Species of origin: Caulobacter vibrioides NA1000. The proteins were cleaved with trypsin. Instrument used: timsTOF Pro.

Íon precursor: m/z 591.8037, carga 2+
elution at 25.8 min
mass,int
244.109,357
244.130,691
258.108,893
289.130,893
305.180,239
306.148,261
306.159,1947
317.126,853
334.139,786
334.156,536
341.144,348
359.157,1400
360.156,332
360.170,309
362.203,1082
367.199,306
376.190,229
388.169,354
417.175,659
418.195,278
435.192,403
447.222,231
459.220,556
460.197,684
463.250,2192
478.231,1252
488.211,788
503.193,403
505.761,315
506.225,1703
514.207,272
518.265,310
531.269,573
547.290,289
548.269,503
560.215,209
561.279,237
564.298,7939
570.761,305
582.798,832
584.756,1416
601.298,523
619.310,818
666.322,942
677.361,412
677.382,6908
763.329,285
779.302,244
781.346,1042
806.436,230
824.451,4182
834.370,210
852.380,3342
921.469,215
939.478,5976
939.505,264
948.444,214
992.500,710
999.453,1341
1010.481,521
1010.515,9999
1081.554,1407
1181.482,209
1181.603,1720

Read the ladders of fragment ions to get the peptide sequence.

Precursor record: m/z 591.8037 | charge 2+ | neutral mass 1181.593 Da.

y series, read from the C-terminus, beginning at water plus a proton (19.018):
y? 305.180: +286.162 = an unassigned stretch
y? 362.203: +57.023 = G
y? 463.250: +101.047 = T
y? 564.298: +101.048 = T
y? 677.382: +113.084 = L/I
y? 824.451: +147.069 = F
y? 939.478: +115.027 = D
y? 1010.515: +71.037 = A
y? 1081.554: +71.039 = A
Intact peptide (MH+) less the final y ion: 101.05 = T

The b series goes from the N-terminus, and its starting value is a proton (1.007):
b? 244.130: +243.123 = a gap that could be D + K, or R + S
b? 359.157: +115.027 = D
b? 506.225: +147.068 = F
b? 619.310: +113.085 = L/I

Sequence with mass gaps: TAADFLTTG(286.162 Da). Any L could be I.

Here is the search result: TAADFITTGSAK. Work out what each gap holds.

286.162 = SAK (calculated 286.164)
Calculated mass 1181.593 Da; observed 1181.593 Da.

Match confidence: 99%
Fragment annotation: 1010.515 = y10, 564.298 = y6, 677.382 = y7, 939.478 = y9, 824.451 = y8, 463.250 = y5, 506.225 = b5, 1081.554 = y11, 359.157 = b4, 478.231 = a5, 362.203 = y4, 258.108 = AAD internal, 582.798 = p-H2O++, 619.310 = b6, 488.211 = b5-H2O, 334.139 = ADF internal, 992.500 = y10-H2O, 244.130 = b3, 601.298 = b6-H2O, 341.144 = b4-H2O, 505.761 = y10++, 305.180 = y3, 447.222 = ADFI internal, 806.436 = y8-H2O, 921.469 = y9-H2O